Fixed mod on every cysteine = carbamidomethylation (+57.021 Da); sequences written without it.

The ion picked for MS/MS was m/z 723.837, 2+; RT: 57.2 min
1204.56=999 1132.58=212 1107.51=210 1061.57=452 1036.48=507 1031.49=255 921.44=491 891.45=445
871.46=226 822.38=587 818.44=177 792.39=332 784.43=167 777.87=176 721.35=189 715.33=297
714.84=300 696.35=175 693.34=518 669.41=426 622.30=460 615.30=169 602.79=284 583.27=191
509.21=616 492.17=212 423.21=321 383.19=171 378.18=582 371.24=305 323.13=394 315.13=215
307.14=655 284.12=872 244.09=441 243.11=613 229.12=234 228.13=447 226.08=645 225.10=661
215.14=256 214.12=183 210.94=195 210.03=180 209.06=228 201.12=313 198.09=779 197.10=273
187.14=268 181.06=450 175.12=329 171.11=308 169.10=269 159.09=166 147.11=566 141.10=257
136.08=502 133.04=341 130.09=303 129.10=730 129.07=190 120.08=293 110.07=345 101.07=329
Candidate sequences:
  QNPADVEALMACK 99%
Modified residues: only the fixed ones
Chemical formula: C59H99N17O21S2
Cleavages seen: 11 of 12
Observed mass: 1445.659 Da
Identified fragments: 147.11 is y_1, 307.14 is y_2, 378.18 is y_3, 509.21 is y_4, 622.30 is y_5, 693.34 is y_6, 822.38 is y_7, 921.44 is y_8, 1036.48 is y_9, 1107.51 is y_10, 1204.56 is y_11, 602.79 is y_11^2, 243.11 is b_2, 129.10 is y_1-18, 130.09 is y_1-17, 225.10 is b_2-18, 226.08 is b_2-17, 323.13 is b_3-17, 101.07 is a_1, 714.84 is prec-18^2, 715.33 is prec-17^2, 141.10 is int PA-28, 169.10 is int PA, 201.12 is int VE-28, 229.12 is int VE, 284.12 is int PAD, 383.19 is int PADV, 583.27 is int PADVEA, 133.04 is C(cam) immonium

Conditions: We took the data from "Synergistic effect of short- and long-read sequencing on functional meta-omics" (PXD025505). Sample details: organism: human gut metagenome; material: feces; clinical group: healthy; extract: protein fraction from sequential DNA/RNA/protein extraction, in-gel tryptic digest. Peptides were produced with trypsin as the protease. The measurements were made on Q Exactive HF.